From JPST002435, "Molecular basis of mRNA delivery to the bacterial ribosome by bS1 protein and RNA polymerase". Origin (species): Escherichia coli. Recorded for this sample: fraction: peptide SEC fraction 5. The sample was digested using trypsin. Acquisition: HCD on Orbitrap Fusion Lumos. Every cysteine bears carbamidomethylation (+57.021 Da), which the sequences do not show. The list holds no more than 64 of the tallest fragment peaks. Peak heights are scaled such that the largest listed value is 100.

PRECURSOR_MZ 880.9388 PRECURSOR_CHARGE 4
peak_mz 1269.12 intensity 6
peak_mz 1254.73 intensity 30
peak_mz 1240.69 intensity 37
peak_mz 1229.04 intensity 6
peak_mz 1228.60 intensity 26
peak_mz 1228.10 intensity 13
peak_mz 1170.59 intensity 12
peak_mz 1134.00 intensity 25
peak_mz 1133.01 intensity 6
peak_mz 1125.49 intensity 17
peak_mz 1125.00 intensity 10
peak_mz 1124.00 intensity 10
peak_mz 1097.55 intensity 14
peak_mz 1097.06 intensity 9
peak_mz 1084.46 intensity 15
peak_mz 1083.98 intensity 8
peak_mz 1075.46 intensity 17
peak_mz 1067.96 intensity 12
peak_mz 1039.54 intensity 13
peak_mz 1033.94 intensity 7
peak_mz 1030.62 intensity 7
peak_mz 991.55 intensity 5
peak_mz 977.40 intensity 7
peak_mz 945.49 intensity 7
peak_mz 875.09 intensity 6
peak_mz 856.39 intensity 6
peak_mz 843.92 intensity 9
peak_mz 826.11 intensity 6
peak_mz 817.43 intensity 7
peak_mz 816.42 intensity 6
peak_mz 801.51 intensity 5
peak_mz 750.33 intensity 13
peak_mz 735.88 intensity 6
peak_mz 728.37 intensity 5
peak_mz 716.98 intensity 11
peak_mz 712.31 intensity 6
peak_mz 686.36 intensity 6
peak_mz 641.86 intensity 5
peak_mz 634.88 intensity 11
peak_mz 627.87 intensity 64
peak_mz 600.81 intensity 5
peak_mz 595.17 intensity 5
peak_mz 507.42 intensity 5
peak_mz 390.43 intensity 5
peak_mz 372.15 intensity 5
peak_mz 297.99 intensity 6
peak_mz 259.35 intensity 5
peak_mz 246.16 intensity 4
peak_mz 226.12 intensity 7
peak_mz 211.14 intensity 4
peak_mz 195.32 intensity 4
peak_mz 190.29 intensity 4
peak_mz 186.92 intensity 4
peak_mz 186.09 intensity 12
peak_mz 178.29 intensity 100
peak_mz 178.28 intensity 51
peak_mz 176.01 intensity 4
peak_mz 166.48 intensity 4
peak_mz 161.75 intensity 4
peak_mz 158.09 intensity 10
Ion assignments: 627.87 y11^2 | 1254.73 y11 | 1134.00 b20^2 | 1125.49 b20-NH3^2 | 1075.46 b19-H2O^2 | 1084.46 b19^2 | 1125.00 b20-H2O^2 | 977.40 b17^2 | 1033.94 b18^2 | 801.51 y7
Best hit: MGELM(ox)AESHASMRDDFEITVPQIDTLVEIVK (prob. 0.25) or MGELMAESHASM(ox)RDDFEITVPQIDTLVEIVK (prob. 0.25) or M(ox)GELMAESHASMRDDFEITVPQIDTLVEIVK (prob. 0.10)
Positional isomers that this scan does not fully resolve.
Neutral mass: 3519.726 Da